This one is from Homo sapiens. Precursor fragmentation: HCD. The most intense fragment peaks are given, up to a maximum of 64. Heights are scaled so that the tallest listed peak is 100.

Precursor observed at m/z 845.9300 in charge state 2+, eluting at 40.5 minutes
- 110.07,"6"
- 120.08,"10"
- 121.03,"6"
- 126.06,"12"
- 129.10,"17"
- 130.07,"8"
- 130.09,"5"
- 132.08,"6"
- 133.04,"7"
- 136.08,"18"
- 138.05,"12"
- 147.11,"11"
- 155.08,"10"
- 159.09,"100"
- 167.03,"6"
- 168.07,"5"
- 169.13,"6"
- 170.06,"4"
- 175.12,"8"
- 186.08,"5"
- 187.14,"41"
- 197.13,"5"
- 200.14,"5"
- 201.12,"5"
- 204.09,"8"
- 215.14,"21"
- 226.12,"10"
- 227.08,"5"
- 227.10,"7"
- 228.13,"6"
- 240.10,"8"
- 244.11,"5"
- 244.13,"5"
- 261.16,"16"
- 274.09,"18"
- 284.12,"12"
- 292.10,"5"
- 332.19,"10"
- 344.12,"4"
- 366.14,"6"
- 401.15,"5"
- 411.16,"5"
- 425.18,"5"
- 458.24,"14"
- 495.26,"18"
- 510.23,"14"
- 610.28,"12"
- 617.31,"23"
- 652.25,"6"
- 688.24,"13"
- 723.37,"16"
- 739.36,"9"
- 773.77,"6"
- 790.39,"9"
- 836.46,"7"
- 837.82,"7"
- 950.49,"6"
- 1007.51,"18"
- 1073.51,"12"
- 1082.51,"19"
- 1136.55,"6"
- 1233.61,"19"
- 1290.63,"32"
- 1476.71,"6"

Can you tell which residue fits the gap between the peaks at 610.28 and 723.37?
That is a gap of 113.09, so it matches leucine or isoleucine (L/I) (residue mass 113.08).

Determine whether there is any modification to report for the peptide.
No reportable modification.

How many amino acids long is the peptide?
15 amino acid residues.

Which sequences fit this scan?
TLWGPEGNILDYANK, 99%

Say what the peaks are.
159.09 (Imm-W), 187.14 (a(2)), 1290.63 (y(12)), 617.31 (y(11) 2+), 215.14 (b(2)), 1233.61 (y(11)), 136.08 (Imm-Y), 1007.51 (y(9)), 495.26 (y(4)), 129.10 (y(1)-H2O), 723.37 (y(6)), 261.16 (y(2)), 458.24 (b(4)), 610.28 (y(5)), 284.12 (int. GPE), 147.11 (y(1)), 332.19 (y(3)), 155.08 (int. GP), 227.10 (int. PE), 836.46 (y(7)), 950.49 (y(8)), 1136.55 (y(10)), 228.13 (int. NI), 1476.71 (y(13)), 197.13 (b(2)-H2O), 244.13 (y(2)-NH3), 244.11 (int. WG), 200.14 (int. NI-CO), 130.09 (y(1)-NH3)

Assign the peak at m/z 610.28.
At m/z 610.28 the ion is y(5), which denotes the last 5 residues (DYANK), charge 1+.

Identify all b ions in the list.
b2 and b4.

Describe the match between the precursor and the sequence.
The theoretical value, m/z 845.9254, yields a relative error of +5.4 ppm.